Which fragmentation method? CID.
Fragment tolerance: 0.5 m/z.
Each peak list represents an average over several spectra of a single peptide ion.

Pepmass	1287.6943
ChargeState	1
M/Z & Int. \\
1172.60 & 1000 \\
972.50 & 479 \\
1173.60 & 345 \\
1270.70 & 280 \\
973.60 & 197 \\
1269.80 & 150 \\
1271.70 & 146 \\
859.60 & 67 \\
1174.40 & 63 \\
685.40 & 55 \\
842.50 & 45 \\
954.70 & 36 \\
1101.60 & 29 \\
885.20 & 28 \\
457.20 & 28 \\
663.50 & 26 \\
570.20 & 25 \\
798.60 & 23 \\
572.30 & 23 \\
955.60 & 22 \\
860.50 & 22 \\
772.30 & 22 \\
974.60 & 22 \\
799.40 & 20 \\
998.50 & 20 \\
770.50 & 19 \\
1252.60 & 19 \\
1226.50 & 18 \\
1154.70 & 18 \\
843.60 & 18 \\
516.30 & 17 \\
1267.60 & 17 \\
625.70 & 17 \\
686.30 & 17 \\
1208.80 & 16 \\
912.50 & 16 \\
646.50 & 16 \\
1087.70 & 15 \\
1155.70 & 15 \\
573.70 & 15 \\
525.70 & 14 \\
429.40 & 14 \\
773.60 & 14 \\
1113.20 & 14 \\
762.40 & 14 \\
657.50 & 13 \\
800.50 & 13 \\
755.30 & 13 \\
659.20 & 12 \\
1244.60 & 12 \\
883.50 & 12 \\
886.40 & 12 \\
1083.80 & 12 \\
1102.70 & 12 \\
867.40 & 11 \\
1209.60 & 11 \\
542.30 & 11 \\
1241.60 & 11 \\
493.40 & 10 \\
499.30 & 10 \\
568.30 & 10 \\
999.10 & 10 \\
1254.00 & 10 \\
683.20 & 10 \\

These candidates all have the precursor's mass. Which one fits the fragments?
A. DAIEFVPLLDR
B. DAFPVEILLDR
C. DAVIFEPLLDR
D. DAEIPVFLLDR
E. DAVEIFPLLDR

Answer D: DAEIPVFLLDR. In terms of matched b and y ions, the counts are 9 for A, 9 for B, 7 for C, 13 for D and 7 for E.

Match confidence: 99%
Peaks accounted for:
  772.30 b7+
  972.50 y8+
  973.60 y8+ iso1
  1101.60 y9+
  1102.70 y9+ iso1
  1172.60 y10+
  1173.60 y10+ iso1
  1270.70 parent-NH3+